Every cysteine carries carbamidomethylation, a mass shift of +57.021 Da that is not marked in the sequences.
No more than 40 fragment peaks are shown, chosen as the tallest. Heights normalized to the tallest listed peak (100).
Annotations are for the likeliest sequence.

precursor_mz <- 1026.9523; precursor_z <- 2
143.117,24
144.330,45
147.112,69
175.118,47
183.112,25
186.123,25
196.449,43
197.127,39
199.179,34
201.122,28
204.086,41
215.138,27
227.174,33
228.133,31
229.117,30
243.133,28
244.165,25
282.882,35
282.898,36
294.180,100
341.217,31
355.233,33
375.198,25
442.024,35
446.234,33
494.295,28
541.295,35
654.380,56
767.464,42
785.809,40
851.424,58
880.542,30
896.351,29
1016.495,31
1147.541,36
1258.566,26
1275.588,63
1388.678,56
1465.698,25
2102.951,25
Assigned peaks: y11 (1275.588), y12 (1388.678), y1 (175.118), y10 (1147.541), y4 (446.234), y9 (1016.495), y11-17 (1258.566), y3 (375.198)
Best candidate: AMEADM[Oxidation]LQMQEELAAAER
Certainty: 0.70
Other candidates: AM[Oxidation]EADMLQMQEELAAAER, 0.20
The fragments leave the site open.
Source protein: Myosin-9 (MYH9, A0A671YF00); Protein positions: 1689-1706; Neutral mass: 2051.890 Da

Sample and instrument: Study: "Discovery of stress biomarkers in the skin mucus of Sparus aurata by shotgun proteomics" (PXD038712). The sample is from Sparus aurata. Digestion of the proteins employed trypsin. Analysis was carried out on Q Exactive.